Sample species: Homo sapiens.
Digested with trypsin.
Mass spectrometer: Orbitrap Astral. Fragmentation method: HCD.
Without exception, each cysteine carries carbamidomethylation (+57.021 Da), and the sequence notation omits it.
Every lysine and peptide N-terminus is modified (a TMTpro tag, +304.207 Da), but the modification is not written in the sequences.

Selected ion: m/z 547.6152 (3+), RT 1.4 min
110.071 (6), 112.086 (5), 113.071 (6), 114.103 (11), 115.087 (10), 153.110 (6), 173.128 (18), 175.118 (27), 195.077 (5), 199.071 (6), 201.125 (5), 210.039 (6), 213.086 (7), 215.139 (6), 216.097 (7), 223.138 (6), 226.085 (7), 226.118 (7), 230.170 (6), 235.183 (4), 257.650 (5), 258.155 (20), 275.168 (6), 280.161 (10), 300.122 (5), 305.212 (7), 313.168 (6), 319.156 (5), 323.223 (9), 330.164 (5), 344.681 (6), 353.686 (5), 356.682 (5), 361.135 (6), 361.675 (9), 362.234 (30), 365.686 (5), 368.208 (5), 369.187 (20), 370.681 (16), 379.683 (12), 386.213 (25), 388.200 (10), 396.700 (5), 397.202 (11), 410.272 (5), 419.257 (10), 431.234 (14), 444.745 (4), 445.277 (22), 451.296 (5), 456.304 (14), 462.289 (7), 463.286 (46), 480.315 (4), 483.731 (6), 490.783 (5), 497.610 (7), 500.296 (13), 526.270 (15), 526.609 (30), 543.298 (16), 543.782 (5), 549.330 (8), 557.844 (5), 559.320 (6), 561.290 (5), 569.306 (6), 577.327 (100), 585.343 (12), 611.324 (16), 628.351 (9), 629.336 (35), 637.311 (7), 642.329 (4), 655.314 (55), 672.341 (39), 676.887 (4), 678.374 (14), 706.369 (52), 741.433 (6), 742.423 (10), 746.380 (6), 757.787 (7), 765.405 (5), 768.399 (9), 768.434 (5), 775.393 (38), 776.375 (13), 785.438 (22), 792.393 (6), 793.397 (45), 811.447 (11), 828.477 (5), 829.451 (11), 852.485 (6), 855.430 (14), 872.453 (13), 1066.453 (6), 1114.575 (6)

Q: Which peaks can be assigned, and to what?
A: 577.327 b3+, 706.369 b4+, 463.286 b2+, 793.397 b5+, 775.393 b5-H2O+, 362.234 b1+, 175.118 y1+, 386.213 y3-CH4SO+, 445.277 b2-H2O+, 258.155 y2-CH4SO+, 678.374 a4+, 776.375 b5-NH3+, 549.330 a3+, 305.212 whole tag, 559.320 b3-H2O+, 765.405 a5+, 112.086 immonium R-NH3, 330.164 internal ESL

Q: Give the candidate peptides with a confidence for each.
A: GTNESLERQM(ox)R
Est. probability: 95%

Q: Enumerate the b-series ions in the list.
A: b1, b2, b3, b4 and b5.